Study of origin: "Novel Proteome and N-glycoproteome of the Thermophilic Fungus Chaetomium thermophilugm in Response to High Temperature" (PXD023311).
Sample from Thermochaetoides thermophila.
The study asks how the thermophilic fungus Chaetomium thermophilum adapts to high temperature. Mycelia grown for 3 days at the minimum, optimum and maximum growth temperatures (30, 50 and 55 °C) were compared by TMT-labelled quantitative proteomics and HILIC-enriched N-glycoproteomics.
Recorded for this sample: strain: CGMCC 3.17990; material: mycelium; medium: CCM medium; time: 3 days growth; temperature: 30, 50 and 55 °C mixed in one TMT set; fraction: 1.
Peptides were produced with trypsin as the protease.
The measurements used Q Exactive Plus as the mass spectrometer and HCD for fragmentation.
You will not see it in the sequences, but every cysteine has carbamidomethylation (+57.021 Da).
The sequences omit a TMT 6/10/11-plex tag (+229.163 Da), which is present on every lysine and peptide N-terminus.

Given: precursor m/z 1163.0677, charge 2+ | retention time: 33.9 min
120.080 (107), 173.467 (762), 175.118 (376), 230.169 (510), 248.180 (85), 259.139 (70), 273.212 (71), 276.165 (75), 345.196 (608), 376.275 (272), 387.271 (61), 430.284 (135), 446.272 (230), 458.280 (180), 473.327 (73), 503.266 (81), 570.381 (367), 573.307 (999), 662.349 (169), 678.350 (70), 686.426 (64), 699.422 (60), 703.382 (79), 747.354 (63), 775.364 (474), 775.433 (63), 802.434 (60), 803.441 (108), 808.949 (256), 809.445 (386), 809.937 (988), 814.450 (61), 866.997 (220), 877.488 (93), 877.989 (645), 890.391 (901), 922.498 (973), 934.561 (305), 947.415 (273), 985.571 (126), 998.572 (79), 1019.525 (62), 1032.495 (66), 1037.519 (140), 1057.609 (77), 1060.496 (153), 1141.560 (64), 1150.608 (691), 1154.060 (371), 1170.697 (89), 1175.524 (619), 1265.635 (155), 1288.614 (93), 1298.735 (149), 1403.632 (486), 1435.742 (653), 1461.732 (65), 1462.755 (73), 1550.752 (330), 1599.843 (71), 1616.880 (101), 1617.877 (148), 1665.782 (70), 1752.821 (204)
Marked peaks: 175.12: y(1) +R | 276.17: y(2) +T | 446.27: y(4) +AV | 662.35: y(6) +SE | 775.43: y(7) +I | 922.50: y(8) +F | 1037.52: y(9) +D | 1150.61: y(10) +L | 1265.64: y(11) +D | 1435.74: y(13) +GL | 1550.75: y(14) +D | 1665.78: y(15) +D | 1752.82: y(16) +S | 345.20: b(1) +D | 458.28: b(2) +L | 573.31: b(3) +D | 775.36: b(5) +SD | 890.39: b(6) +D | 947.42: b(7) +G | 1060.50: b(8) +L | 1175.52: b(9) +D | 1288.61: b(10) +L | 1403.63: b(11) +D | 259.14: y(2)-NH3 | 430.28: a(2) | 1154.06: precursor-H2O(2+) | 120.08: immonium F | 230.17: intact tag
Call: DLDSDDGLDLDFISEAVTR
ID confidence: secure, 99%
Formula: C96[13C]4H158N23[15N]O39
Monoisotopic mass: 2324.1223 Da
Bonds covered: 16 of 18
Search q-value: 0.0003
Protein: Putative ubiquitin fusion degradation protein (CTHT_0001560, G0RZ35)
Protein positions: 272-290
Protein's organism: Chaetomium thermophilum
Precursor neutral mass: 2324.121 Da
Order not fixed by the main ion series: S14-E15, A16-V17